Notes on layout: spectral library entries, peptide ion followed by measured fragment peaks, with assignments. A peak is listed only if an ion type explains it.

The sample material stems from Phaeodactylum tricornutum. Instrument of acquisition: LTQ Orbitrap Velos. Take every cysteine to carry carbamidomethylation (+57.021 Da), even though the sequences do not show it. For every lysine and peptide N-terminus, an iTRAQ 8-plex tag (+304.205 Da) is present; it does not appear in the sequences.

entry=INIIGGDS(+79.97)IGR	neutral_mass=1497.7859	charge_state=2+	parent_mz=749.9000
mass/charge|RelativeIntensity %|Annotation
175.119|1|y1+
232.141|2|y2+
345.225|2|y3+
414.248|1|y4-H3PO4+
418.294|4|b1+
512.224|1|y4+
532.335|1|b2+
643.317|1|y7-H3PO4+
645.424|2|b3+
700.911|100|precursor-H3PO4++
740.895|2|precursor-H2O++
741.295|2|y7+
756.403|1|y8-H3PO4+
758.504|2|b4+
854.375|2|y8+
983.531|3|y10-H3PO4+
987.573|2|b7+
1056.602|2|b8-H3PO4+
1081.504|3|y10+
1169.683|1|b9-H3PO4+
END
Certainty: 99%

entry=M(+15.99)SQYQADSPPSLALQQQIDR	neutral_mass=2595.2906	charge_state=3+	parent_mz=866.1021
mass/charge|RelativeIntensity %|Annotation
136.076|27|Imm-Y
175.118|36|y1+
185.091|10|int(SP)
195.112|8|int(PP)
264.132|13|int(QY-CO)
282.143|13|int(SPP)
290.145|9|y2+
292.129|11|int(QY)
395.226|9|int(PPSL)
452.244|36|b1+
531.290|11|y4+
539.284|8|b2+
634.853|16|y11++
642.325|8|y5-NH3+
659.341|23|y5+
667.332|45|b3+
683.375|97|y12++
766.394|9|b4-CH4SO+
787.403|31|y6+
830.393|28|b4+
900.488|41|y7+
958.451|32|b5+
971.525|55|y8+
1029.492|12|b6+
1080.519|23|b7-CH4SO+
1084.616|13|y9+
1144.525|28|b7+
1167.552|17|b8-CH4SO+
1171.637|24|y10+
1213.545|20|b8-H2O+
1231.547|50|b8+
1268.693|100|y11+
1365.749|39|y12+
END
Certainty: 99%

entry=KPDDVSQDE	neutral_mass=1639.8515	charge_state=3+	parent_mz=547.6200
mass/charge|RelativeIntensity %|Annotation
148.061|17|y1+
263.088|21|y2+
305.215|15|tag ion
328.114|9|int(PDD)
369.259|100|b1++
475.298|16|b3++
532.810|93|b4++
582.346|66|b5++
616.858|22|b6-H2O++
625.860|23|b6++
689.892|34|b7++
737.512|10|b1+
747.405|39|b8++
904.355|12|y8+
END
Certainty: 99%